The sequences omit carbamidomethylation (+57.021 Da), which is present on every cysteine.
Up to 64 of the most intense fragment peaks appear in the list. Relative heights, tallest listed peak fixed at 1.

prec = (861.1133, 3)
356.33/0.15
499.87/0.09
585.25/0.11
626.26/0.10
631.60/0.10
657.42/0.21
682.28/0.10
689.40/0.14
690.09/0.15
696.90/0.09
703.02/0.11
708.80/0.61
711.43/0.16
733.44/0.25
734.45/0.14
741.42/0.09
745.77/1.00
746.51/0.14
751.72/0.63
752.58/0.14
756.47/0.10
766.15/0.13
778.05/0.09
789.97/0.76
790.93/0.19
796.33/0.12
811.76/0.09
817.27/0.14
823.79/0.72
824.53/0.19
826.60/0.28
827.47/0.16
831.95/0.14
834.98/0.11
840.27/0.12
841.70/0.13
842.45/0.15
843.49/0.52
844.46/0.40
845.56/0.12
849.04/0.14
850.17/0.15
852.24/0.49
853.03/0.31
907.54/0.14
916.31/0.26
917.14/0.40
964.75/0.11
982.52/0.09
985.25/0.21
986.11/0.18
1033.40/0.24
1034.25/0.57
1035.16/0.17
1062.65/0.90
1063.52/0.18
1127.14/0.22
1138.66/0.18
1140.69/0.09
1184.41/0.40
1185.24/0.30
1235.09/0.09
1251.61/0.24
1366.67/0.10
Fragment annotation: y6^2 356.33; y9^2 499.87; b19^3 or y19^3 708.80; y6 711.43; y20^3 or y13^2 751.72; y21^3 789.97; y22^3 823.79; y7 826.60; y7 M+1 827.47; y15^2 852.24; y17^2 985.25; b21-H2O^2 1138.66; y21^2 1184.41; y22^2 1235.09
Potential peptides:
1. ITDEGPHESLVYIETADRPGLLR 99%
Formula: C113H181N31O38 | Monoisotopic mass: 2580.3184 Da | Share of listed intensity explained: 32% | Bond coverage: 7 of 22 | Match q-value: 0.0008 | Taxon: Ceratopteris richardii | Neutral mass: 2580.318 Da

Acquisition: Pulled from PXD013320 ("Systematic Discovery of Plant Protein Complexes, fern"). Material from Ceratopteris richardii was analysed. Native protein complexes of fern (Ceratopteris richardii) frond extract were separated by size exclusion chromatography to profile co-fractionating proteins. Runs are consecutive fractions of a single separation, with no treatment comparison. Protease: trypsin. The experiment used Orbitrap Fusion as its mass spectrometer. Fragment m/z values are accurate only to about 0.5.